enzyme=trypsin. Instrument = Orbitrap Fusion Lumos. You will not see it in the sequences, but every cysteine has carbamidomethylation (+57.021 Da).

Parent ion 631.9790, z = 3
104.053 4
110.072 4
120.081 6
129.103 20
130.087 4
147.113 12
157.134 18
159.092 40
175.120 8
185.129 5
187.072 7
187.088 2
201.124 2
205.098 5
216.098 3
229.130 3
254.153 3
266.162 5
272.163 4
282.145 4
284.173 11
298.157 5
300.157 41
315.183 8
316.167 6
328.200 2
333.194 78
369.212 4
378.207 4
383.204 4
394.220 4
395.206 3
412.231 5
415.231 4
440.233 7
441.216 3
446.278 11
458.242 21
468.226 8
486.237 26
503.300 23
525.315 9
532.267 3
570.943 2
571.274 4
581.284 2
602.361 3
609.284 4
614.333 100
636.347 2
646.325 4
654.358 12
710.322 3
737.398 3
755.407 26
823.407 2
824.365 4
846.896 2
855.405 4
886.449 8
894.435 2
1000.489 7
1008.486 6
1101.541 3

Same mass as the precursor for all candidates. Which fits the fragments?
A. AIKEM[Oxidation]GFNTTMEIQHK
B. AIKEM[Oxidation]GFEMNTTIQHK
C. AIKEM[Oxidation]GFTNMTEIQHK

AIKEM[Oxidation]GFTNMTEIQHK, option C. Compare the matched b and y ions: 11 for A, 8 for B and 15 for C.

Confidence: 99%
Matched peaks: 755.407 = y6, 129.103 = y1-H2O, 157.134 = a2, 654.358 = y5, 147.113 = y1, 284.173 = y2, 525.315 = y4, 886.449 = y7, 1000.489 = y8, 1008.486 = b9, 120.081 = immonium F, 185.129 = b2, 412.231 = y3, 266.162 = y2-H2O, 104.053 = immonium M, 646.325 = b6, 855.405 = y14++, 130.087 = y1-NH3, 378.207 = y6++, 394.220 = y3-H2O, 110.072 = immonium H, 1101.541 = y9, 395.206 = y3-NH3, 737.398 = y6-H2O, 846.896 = y14-NH3++, 636.347 = y5-H2O, 894.435 = b8, 823.407 = y14-CH4SO++